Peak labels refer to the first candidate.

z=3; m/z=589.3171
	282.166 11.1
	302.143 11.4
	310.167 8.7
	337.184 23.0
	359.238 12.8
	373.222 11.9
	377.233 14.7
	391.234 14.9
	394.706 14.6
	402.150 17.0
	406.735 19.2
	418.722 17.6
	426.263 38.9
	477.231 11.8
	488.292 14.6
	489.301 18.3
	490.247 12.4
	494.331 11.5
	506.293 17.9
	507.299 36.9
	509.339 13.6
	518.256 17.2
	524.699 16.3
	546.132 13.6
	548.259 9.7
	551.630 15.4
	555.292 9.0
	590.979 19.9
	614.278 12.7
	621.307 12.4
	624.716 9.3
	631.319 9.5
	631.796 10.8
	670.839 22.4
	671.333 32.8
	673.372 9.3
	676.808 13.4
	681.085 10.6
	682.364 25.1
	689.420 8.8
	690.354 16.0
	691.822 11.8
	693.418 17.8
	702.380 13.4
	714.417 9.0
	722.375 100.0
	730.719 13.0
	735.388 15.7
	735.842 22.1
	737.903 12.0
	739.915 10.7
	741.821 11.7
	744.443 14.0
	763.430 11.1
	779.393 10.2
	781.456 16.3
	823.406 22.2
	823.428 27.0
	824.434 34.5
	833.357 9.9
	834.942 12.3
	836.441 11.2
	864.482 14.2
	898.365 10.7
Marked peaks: 359.238 -> y3, 426.263 -> b4, 477.231 -> int(TDFL), 488.292 -> y4-18, 506.293 -> b5-17, 518.256 -> int(PLGSY), 670.839 -> y12^2, 693.418 -> b7, 722.375 -> y6, 763.430 -> b8-17, 823.428 -> y7, 834.942 -> y15^2
Sequence: PSLKPLGSYTTDFLAR
Confidence in the match: medium
Competing matches: none in contention
Observed mass: 1764.929 Da

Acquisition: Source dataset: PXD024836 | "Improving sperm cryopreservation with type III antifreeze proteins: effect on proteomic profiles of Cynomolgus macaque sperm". Conditions of this sample: organism: Macaca fascicularis; material: sperm. The protein sample was treated with trypsin for digestion. For these measurements the instrument was timsTOF Pro.